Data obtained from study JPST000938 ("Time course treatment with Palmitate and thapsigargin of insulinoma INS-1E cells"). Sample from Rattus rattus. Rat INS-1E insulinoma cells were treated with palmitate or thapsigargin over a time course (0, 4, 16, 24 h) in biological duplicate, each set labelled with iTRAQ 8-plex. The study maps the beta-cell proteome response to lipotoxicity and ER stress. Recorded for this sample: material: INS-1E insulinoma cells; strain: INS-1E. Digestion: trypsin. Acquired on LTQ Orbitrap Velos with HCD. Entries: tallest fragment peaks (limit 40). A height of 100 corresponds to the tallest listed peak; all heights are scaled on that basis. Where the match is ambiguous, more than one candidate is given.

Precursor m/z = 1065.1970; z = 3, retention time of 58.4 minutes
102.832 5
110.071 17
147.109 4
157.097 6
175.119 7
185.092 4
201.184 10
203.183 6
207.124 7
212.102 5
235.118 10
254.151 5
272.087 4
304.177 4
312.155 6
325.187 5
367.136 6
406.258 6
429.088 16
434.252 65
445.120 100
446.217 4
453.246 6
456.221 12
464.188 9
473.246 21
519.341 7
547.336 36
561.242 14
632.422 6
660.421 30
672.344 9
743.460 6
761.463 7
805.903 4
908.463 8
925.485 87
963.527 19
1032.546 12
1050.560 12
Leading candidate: (itraq8)-ELLTSDSPPHNDIM(ox)SPVDPGVAQPNSR
Confidence: good
PTMs: an iTRAQ 8-plex tag on the N-terminus and oxidation on M14
Molecular formula: C128[13C]7H217N38[15N]O48S
Cleavages seen: 11 of 26
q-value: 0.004
What each peak is: 110.071 H immonium, 157.097 int(GV), 175.119 y1, 185.092 int(SP), 207.124 int(PH-28), 212.102 int(PN), 235.118 int(PH), 254.151 int(PGV), 312.155 int(PVD), 325.187 int(PGVA), 367.136 int(HND), 406.258 a1, 434.252 b1, 446.217 int(PPHN), 453.246 int(PGVAQ), 456.221 y4-17, 464.188 int(PHND), 473.246 y4, 519.341 a2, 547.336 b2, 561.242 int(PPHND), 632.422 a3, 660.421 b3, 672.344 y6, 743.460 b4-18, 761.463 b4, 805.903 b12^2+, 908.463 y9-17, 925.485 y9, 963.527 b6, 1032.546 b7-18, 1050.560 b7